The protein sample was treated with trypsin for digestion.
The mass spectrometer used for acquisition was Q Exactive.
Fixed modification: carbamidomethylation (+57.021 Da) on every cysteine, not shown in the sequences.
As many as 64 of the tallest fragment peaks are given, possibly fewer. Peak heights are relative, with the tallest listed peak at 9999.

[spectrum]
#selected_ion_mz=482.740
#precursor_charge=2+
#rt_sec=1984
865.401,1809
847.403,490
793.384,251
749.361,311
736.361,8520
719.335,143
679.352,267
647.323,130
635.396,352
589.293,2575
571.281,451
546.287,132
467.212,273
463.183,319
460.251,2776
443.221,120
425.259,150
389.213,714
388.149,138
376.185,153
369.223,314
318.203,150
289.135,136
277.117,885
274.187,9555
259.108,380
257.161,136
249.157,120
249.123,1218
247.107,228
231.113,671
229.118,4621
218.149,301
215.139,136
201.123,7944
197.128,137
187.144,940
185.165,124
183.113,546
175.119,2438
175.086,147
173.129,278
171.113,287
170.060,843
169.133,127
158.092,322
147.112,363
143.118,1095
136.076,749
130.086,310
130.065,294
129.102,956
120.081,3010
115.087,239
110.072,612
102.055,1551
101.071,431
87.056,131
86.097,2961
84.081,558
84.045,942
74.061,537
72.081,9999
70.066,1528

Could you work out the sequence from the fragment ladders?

The precursor ion at m/z 482.740 carries charge 2+, so its neutral mass is 963.465 Da.

The y series is read from the C-terminus and starts from water plus a proton (19.018):
y1 175.119: +156.101 = R
y2 274.187: +99.068 = V
y3 389.213: +115.026 = D
y4 460.251: +71.038 = A
y5 589.293: +129.042 = E
y6 736.361: +147.068 = F
y7 865.401: +129.040 = E
From the last y ion up to MH+: 99.07 = V

b series, N-terminal residue first, counted from a proton (1.007):
b2 229.118: +228.111 = maybe D + L/I, or E + V, or M + P; order not shown
b3 376.185: +147.067 = F

The peptide assignment is VEFEADVR, for which the calculated mass is 963.466 Da.

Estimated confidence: 0.99
Peak identities:
72.08,imm V
84.05,imm E-H2O
102.06,imm E
120.08,imm F
158.09,y1-NH3
175.12,y1
201.12,a2
229.12,b2
249.12,int EF-CO
257.16,y2-NH3
259.11,int EF-H2O
274.19,y2
277.12,int EF
376.19,b3
389.21,y3
443.22,y4-NH3
460.25,y4
463.18,int FEAD
571.28,y5-H2O
589.29,y5
719.34,y6-NH3
736.36,y6
865.40,y7